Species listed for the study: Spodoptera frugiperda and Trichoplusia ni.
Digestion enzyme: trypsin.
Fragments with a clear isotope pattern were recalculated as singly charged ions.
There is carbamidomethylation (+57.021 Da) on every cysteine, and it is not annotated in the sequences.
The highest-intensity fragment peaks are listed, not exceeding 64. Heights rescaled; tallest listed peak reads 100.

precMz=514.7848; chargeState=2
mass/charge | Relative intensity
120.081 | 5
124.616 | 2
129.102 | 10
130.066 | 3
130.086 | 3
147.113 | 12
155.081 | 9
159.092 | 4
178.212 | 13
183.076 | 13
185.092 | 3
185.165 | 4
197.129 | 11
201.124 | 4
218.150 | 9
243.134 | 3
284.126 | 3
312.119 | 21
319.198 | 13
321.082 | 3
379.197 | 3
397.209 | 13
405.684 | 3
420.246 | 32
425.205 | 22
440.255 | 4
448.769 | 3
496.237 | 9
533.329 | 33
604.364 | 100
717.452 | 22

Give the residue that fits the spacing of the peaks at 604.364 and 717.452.
That is a gap of 113.088, so it matches leucine or isoleucine (L/I) (residue mass 113.084).

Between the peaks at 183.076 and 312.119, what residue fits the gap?
With a residue mass of 129.043, glutamate (E) matches the gap of 129.043.

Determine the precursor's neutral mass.
Using (m/z − 1.00728) × 2, the mass is 1027.555 Da.

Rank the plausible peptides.
[Gln->pyro-Glu]-QAEIALTTAK
Confidence: 99%

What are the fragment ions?
y(1)-H2O (129.102), y(1)-NH3 (130.086), y(1) (147.113), a(2) (155.081), b(2) (183.076), y(2)-NH3 (201.124), y(2) (218.150), int(EI) (243.134), a(3) (284.126), b(3) (312.119), y(3) (319.198), a(4) (397.209), y(4) (420.246), b(4) (425.205), b(5) (496.237), y(5) (533.329), y(6) (604.364), y(7) (717.452)

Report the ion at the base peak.
The peak at m/z 604.364 belongs to y(6), i.e. the last 6 residues (ALTTAK), charge 1+.

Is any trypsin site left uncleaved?
Missed sites: 0.